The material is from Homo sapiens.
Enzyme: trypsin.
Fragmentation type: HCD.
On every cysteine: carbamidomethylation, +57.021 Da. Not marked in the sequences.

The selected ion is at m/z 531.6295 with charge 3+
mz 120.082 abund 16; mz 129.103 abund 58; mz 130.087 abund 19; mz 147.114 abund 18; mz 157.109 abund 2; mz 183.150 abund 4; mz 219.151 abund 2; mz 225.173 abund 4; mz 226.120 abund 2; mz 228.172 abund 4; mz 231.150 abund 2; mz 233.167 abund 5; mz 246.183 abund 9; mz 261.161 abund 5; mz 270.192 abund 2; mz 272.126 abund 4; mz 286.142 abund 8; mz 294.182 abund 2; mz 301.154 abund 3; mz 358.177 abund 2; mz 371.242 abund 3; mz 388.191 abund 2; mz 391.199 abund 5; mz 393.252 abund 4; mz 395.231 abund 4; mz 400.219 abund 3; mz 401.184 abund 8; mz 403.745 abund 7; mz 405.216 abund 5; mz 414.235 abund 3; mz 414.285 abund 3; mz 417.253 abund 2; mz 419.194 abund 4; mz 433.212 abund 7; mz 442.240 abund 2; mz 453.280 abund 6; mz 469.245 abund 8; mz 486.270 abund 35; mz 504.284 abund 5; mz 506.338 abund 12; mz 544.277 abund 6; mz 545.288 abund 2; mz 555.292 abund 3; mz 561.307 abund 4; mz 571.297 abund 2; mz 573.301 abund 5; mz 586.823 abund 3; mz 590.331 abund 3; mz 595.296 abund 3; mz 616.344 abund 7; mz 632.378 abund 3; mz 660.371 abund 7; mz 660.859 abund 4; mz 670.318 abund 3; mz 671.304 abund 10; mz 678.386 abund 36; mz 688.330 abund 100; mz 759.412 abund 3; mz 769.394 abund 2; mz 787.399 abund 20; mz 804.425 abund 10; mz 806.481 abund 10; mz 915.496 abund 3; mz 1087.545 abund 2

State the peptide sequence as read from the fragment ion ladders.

Precursor at m/z 531.6295 and 3+, hence neutral mass 1591.867 Da.

y ions, from the C-terminus, starting at water plus a proton (19.018):
y1 147.114: +128.096 = K
y2 246.183: +99.069 = V
y3 393.252: +147.069 = F
y4 506.338: +113.086 = L/I
y6 678.386: +172.048 = possibly D + G (order not shown)
y7 806.481: +128.095 = K
Intact peptide (MH+) less the final y ion: 786.39 = an open gap

b series, N-terminal end first, starting from the mass of a proton (1.007):
b2 270.192: +269.185 = possibly L/I + R (order not shown)
b3 371.242: +101.050 = T
b4 486.270: +115.028 = D
b5 573.301: +87.031 = S
b6 688.330: +115.029 = D
b7 787.399: +99.069 = V
b8 915.496: +128.097 = K
b10 1087.545: +172.049 = possibly D + G (order not shown)

These steps get as far as (269.185 Da)TDSDVK(172.049 Da)LFVK, leaving the gaps open. Read L as L or I.

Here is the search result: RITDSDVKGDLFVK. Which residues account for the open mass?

269.185 Da is RI, whose residues add up to 269.185.
172.049 Da is GD, whose residues add up to 172.048.
Its calculated mass is 1591.857 Da, and the precursor gives 1591.867.

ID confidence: 0.99
Ions assigned:
147.114	y1
246.183	y2
393.252	y3
506.338	y4
678.386	y6
806.481	y7
403.745	y7^2+
453.280	y8^2+
270.192	b2
371.242	b3
486.270	b4
573.301	b5
688.330	b6
787.399	b7
915.496	b8
1087.545	b10
544.277	b10^2+
129.103	y1-18
130.087	y1-17
228.172	y2-18
660.371	y6-18
395.231	y7-17^2+
469.245	b4-17
555.292	b5-18
670.318	b6-18
671.304	b6-17
769.394	b7-18
233.167	internal LF-28
261.161	internal LF
286.142	internal GDL
301.154	internal KGD
400.219	internal DVKG
414.235	internal KGDL
433.212	internal GDLF
120.082	Imm-F